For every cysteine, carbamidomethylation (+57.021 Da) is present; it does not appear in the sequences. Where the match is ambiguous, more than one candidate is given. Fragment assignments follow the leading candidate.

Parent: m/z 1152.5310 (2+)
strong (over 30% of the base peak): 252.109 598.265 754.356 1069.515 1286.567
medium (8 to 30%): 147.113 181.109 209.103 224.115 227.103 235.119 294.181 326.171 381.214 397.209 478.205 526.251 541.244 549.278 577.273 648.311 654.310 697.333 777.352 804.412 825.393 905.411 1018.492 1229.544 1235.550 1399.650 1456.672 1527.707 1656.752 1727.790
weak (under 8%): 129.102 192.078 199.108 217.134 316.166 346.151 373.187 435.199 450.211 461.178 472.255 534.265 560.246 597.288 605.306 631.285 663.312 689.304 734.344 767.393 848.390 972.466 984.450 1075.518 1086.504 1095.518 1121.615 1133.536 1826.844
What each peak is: y(1)-H2O (129.10); y(1) (147.11); internal PE-CO (199.11); a(2) (224.12); internal PE (227.10); internal HP (235.12); b(2) (252.11); y(2) (294.18); internal PFA (316.17); internal PEV (326.17); internal PFAG (373.19); y(3) (381.21); internal PEVA (397.21); a(4) (450.21); internal PFAGV (472.26); b(4) (478.21); internal PEVAE (526.25); y(4) (541.24); a(5) (549.28); b(5) (577.27); internal PEVAEA (597.29); y(5) (598.27); b(6) (648.31); y(6) (697.33); y(7) (754.36); b(7) (777.35); y(8) (825.39); b(8) (848.39); b(9) (905.41); y(9) (972.47); b(10) (1018.49); y(10) (1069.52); b(11) (1075.52); y(21)-H2O(2+) (1086.50); y(21)(2+) (1095.52); y(11) (1229.54); b(12) (1235.55); y(12) (1286.57); y(13) (1399.65); y(14) (1456.67); y(15) (1527.71); y(16) (1656.75); y(17) (1727.79); y(18) (1826.84)
Proposed peptides:
- [Carbamyl]-AHPEVAEAGIGCPFAGVGCSFK (almost certain, 99%)
Modifications: carbamylation on the N-terminus
Formula: C100H150N28O31S2
Calculated monoisotopic mass: 2303.0463 Da
Mass error: +0.5 ppm
Protein match: TNF receptor-associated factor 1 (TRAF1, Q13077)
Position in protein: 77-98
Taxon: Homo sapiens

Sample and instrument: Sample organism: Homo sapiens. Experimental condition: clinical group: histologically normal; time: adult; material: CD4+ T cells; extract: basic reversed-phase peptide fractionation; method: basic reversed-phase fractionation, LTQ Orbitrap Elite; fraction: 24. The sample was digested using trypsin. Method used for fragmentation: HCD.